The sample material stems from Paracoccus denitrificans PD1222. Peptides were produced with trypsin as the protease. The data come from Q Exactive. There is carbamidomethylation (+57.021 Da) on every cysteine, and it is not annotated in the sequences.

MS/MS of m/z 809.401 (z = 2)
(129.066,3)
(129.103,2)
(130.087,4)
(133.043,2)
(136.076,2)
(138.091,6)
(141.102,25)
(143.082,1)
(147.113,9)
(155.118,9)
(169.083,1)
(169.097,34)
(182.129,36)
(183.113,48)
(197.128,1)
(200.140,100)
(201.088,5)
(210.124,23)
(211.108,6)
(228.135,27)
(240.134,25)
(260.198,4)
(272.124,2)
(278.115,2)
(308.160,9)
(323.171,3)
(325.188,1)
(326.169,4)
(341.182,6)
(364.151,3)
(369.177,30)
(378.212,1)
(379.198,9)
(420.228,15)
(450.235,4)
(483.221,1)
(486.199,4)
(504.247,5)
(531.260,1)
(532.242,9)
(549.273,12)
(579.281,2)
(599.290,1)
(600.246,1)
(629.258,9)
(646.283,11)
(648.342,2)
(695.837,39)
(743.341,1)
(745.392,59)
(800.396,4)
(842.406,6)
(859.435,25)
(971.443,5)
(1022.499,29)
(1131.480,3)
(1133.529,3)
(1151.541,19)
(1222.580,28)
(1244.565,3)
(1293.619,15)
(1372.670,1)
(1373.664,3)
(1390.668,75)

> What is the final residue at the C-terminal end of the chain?
Lysine, written K.

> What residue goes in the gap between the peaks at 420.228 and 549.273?
Spacing 129.045 -> glutamate (E), residue mass 129.043.

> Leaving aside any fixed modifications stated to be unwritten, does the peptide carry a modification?
No modifications to list.

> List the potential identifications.
QVPAAEYNPVECIK
Conf.: 99%

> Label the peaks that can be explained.
129.10,y1-H2O
130.09,y1-NH3
133.04,imm C(cam)
136.08,imm Y
141.10,int PA-CO
143.08,int AA
147.11,y1
169.10,int PA
197.13,int VP
200.14,a2
201.09,int AE
210.12,b2-H2O
211.11,b2-NH3
228.14,b2
240.13,int PAA
260.20,y2
272.12,int AAE
278.12,int YN
308.16,b3-NH3
325.19,b3
326.17,int PVE
364.15,int AEY
369.18,int PAAE
378.21,b4-H2O
379.20,b4-NH3
420.23,y3
450.24,b5-NH3
486.20,int PVEC
531.26,y4-H2O
532.24,y4-NH3
549.27,y4
579.28,b6-NH3
599.29,int PVECI
646.28,int PAAEYN
648.34,y5
695.84,y12++
745.39,y6
800.40,precursor-H2O++
842.41,y7-NH3
859.44,y7
1022.50,y8
1133.53,y9-H2O
1151.54,y9
1222.58,y10
1293.62,y11
1372.67,y12-H2O
1390.67,y12

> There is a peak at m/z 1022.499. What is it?
At m/z 1022.499 the ion is y8, which denotes the last 8 residues (YNPVECIK), charge 1+.

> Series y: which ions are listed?
y1, y2, y3, y4, y5, y6, y7, y8, y9, y10, y11 and y12.

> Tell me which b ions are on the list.
b2 and b3.

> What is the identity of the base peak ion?
The ion observed at m/z 200.140 is a2. It represents the first 2 residues (QV), charge 1+, minus CO.